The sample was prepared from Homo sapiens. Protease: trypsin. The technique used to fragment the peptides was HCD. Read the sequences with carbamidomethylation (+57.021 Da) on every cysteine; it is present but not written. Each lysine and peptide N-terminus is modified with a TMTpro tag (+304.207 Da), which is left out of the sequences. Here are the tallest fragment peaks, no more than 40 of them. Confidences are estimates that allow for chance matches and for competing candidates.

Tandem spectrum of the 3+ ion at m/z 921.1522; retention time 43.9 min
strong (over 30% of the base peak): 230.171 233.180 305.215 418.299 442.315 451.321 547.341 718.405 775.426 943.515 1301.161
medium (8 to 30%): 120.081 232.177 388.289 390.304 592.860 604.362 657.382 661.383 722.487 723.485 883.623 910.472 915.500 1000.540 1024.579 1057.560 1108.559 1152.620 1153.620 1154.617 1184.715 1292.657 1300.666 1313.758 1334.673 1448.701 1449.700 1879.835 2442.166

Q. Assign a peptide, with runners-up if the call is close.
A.
1. LEGGGGPAGGFEDEGEDKK (0.99)

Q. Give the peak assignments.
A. imm. F 120.08; whole tag 305.22; a_1 390.30; b_1 418.30; y_2^2+ 442.32; y_1 451.32; b_2 547.34; y_5^2+ 592.86; b_3 604.36; y_6^2+ 657.38; b_4 661.38; b_5 718.41; b_6 775.43; y_2 883.62; b_8 943.52; b_9 1000.54; b_10 1057.56; y_5 1184.72; y_6 1313.76; b_13 1448.70; b_13 M+1 1449.70

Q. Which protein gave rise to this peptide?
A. ETS domain-containing transcription factor ERF (ERF, P50548), residues 494 to 512.

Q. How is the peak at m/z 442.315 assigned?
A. The identity of the m/z 442.315 peak is y_2^2+: the last 2 residues (KK), charge 2+.

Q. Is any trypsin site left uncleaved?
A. Number missed: 1, directly after K18.

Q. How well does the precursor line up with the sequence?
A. Computed m/z 921.1535, giving -1.5 ppm error.